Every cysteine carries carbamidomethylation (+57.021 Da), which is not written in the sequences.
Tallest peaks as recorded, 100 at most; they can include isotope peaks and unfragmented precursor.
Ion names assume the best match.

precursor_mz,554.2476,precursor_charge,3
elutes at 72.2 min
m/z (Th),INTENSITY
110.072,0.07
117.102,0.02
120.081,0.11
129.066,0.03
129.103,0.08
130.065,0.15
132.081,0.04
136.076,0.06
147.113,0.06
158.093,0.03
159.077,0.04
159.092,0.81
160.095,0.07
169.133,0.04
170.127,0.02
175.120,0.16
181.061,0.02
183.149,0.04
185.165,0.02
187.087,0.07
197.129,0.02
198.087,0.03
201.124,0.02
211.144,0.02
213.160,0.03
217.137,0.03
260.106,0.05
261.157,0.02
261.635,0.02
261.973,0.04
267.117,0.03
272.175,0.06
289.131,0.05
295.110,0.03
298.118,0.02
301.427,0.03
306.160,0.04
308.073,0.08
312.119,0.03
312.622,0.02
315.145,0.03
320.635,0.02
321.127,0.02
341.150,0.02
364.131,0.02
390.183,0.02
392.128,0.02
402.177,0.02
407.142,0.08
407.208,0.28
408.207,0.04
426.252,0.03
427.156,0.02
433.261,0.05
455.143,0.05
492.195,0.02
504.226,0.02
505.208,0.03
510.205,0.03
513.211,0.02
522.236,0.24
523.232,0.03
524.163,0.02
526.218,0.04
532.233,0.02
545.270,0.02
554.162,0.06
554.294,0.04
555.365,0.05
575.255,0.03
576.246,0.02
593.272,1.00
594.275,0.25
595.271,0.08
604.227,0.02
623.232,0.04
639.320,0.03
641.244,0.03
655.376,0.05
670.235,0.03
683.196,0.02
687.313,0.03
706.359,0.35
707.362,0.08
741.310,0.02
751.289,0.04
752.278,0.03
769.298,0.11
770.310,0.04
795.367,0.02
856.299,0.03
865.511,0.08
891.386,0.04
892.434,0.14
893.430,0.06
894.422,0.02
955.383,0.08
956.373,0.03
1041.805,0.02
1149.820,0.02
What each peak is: 593.272 y5; 159.092 imm. W; 706.359 y6; 407.208 y3; 594.275 y5 13C; 522.236 y4; 175.120 y1; 892.434 y7; 120.081 imm. F; 769.298 b6; 308.073 internal CM[Oxidation]; 707.362 y6 13C; 407.142 b3; 955.383 b7; 160.095 imm. W 13C; 893.430 y7 13C; 260.106 b2; 289.131 y2-NH3; 455.143 internal CM[Oxidation]F; 623.232 b5-H2O; 306.160 y2; 891.386 b7-CH4SO; 751.289 b6-H2O; 641.244 b5; 295.110 internal M[Oxidation]F; 267.117 internal M[Oxidation]F-CO; 158.093 y1-NH3; 510.205 internal M[Oxidation]FSQ; 505.208 y4-NH3; 752.278 b6-NH3; 315.145 internal QW; 504.226 y4-H2O; 390.183 y3-NH3; 576.246 y5-NH3; 402.177 internal SQW; 741.310 a6
Candidate sequences:
* VCM[Oxidation]FSQWIADTMR: 0.99
Theoretical neutral mass: 1659.7208 Da
Share of listed intensity explained: 67%
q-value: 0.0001

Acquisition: Sample source (organism): Danio rerio. Proteins were subjected to digestion with trypsin. MS/MS on Q Exactive HF, fragmentation by HCD.